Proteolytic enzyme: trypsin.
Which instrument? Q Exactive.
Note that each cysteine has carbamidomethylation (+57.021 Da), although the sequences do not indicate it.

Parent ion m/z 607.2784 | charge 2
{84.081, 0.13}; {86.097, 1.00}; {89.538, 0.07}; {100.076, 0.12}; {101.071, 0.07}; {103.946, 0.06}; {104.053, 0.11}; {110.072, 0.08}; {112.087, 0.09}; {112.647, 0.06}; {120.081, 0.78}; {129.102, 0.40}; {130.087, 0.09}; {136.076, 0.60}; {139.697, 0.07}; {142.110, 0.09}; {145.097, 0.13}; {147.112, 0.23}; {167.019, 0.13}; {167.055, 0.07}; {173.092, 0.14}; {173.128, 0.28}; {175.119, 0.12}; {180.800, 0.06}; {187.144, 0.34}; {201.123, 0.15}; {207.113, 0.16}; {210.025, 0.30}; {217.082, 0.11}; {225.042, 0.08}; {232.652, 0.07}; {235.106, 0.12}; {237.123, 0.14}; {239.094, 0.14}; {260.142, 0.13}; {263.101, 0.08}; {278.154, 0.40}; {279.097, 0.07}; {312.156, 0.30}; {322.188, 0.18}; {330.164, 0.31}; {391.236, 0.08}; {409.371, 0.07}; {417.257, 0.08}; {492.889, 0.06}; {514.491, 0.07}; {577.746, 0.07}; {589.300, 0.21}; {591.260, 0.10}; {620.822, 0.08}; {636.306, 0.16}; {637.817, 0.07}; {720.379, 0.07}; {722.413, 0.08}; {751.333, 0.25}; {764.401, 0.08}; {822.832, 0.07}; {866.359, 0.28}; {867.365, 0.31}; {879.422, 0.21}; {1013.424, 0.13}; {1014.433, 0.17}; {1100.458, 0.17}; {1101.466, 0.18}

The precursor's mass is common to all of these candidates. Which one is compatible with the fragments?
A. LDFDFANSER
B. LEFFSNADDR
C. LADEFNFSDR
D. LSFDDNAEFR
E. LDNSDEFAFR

LSFDDNAEFR, option D. b and y ion matches: 2 for A, 2 for B, 2 for C, 8 for D and 3 for E.

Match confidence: 99%
Marked peaks: 175.119: y(1) | 322.188: y(2) | 636.306: y(5) | 751.333: y(6) | 866.359: y(7) | 1013.424: y(8) | 1100.458: y(9) | 201.123: b(2) | 173.128: a(2) | 86.097: imm L/I | 112.087: imm R-NH3 | 120.081: imm F | 867.365: y(7) M+1 | 1101.466: y(9) M+1